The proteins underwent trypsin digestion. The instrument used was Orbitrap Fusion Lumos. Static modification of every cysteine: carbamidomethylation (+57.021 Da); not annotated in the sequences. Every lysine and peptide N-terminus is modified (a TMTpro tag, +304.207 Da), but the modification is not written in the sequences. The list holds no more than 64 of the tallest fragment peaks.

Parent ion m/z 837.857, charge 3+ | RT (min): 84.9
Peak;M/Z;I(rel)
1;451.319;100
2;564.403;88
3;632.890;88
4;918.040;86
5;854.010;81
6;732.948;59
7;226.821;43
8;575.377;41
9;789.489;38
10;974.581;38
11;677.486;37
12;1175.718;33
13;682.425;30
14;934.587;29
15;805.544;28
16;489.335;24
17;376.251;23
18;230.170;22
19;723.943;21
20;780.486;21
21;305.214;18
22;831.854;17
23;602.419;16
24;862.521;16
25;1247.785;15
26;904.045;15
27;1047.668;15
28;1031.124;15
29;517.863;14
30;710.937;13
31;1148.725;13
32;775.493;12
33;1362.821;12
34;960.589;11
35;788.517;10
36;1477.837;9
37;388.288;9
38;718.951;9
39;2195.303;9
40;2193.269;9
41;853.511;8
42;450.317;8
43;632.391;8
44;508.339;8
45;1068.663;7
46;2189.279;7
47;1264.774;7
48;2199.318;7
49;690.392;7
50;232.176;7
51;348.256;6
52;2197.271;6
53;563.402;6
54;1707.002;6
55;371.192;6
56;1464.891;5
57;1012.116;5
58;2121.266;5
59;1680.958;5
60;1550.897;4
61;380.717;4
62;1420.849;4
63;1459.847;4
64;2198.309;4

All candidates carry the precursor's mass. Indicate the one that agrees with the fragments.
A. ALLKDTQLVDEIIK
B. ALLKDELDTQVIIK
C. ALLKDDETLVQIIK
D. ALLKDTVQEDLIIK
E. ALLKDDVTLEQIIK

Selected: E, ALLKDDVTLEQIIK.

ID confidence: very high
Labelled peaks: 305.21 [cleaved tag]; 348.26 [a1]; 371.19 [int(LEQ)]; 376.25 [b1]; 451.32 [y1]; 489.34 [b2]; 517.86 [b4++]; 564.40 [y2]; 575.38 [b5++]; 602.42 [b3]; 632.89 [b6++]; 677.49 [y3]; 682.43 [b7++]; 723.94 [b8-H2O++]; 732.95 [b8++]; 780.49 [b9-H2O++]; 788.52 [y4-NH3]; 789.49 [b9++]; 805.54 [y4]; 831.85 [prec-H2O+++]; 854.01 [b10++]; 918.04 [b11++]; 934.59 [y5]; 974.58 [b12++]; 1012.12 [y12++]; 1031.12 [b13++]; 1047.67 [y6]; 1068.66 [y13++]; 1148.73 [y7]; 1247.79 [y8]; 1264.77 [b6]; 1362.82 [y9]; 1464.89 [b8]; 1477.84 [y10]; 1707.00 [b10]